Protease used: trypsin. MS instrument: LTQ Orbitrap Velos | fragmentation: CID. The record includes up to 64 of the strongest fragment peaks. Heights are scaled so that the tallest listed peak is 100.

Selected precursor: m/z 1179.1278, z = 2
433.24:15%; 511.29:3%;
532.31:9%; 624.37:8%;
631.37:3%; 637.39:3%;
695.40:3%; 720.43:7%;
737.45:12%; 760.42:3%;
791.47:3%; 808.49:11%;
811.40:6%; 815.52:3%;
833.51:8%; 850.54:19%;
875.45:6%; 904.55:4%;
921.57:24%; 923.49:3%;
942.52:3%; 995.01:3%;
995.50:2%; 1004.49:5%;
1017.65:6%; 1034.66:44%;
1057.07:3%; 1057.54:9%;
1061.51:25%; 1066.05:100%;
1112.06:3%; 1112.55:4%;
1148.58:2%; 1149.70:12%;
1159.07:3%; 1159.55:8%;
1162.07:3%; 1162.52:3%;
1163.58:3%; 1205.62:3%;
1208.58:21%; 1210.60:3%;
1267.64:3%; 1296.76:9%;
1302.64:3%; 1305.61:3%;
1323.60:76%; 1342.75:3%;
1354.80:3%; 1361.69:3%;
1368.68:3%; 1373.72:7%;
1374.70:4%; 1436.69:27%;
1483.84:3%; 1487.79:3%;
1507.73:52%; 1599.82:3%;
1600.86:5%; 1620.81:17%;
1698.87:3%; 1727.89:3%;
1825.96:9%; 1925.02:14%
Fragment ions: {"433.24": "y4", "532.31": "y5 +V", "631.37": "y6 +V", "760.42": "y7 +E", "875.45": "y8 +D", "1004.49": "y9 +E", "1061.51": "y10 +G", "1208.58": "y11 +F", "1323.60": "y12 +D", "1436.69": "y13 +I", "1507.73": "y14 +A", "1620.81": "y15 +I", "1066.05": "y20^2", "624.37": "b6", "737.45": "b7 +L", "850.54": "b8 +I", "921.57": "b9 +A", "1034.66": "b10 +I", "1296.76": "b12 +DF", "1825.96": "b17", "1925.02": "b18 +V", "1057.54": "y20-NH3^2", "720.43": "b7-NH3", "833.51": "b8-NH3", "904.55": "b9-NH3", "511.29": "PVSNL internal"}
Best hit: LIPVSNLIAIDFGEDEVVTQGK (0.99)
PTMs: none; Monoisotopic mass: 2356.2526 Da; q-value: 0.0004; Precursor neutral mass: 2356.241 Da